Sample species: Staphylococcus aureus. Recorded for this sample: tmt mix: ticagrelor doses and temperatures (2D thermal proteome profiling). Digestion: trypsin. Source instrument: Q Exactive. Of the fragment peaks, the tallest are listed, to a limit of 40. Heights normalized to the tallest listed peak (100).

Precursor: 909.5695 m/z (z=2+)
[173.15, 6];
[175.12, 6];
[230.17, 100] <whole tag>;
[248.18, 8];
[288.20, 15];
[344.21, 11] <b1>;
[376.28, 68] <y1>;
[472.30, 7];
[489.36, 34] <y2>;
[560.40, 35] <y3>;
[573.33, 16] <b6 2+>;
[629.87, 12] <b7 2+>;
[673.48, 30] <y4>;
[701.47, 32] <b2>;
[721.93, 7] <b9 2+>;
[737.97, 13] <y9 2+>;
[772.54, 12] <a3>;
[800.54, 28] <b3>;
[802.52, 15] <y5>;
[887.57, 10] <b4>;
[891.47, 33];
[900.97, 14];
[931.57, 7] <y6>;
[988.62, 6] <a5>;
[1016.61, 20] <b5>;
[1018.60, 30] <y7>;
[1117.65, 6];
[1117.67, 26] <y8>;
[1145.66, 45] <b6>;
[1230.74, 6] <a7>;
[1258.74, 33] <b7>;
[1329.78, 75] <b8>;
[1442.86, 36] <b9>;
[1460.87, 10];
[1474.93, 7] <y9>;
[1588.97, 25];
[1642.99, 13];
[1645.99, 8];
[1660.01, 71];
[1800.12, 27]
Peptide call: (tmt)-NK(tmt)VSEEIALK(tmt) (0.99)
Mods: a TMT 6/10/11-plex tag on the N-terminus, a TMT 6/10/11-plex tag on K2 and a TMT 6/10/11-plex tag on K10
Calculated monoisotopic mass: 1817.1231 Da
Precursor error: +0.7 ppm
From protein: Serine--tRNA ligase (serS, P61083)
Taxon: Staphylococcus aureus
Observed mass: 1817.124 Da
Order taken from the database: none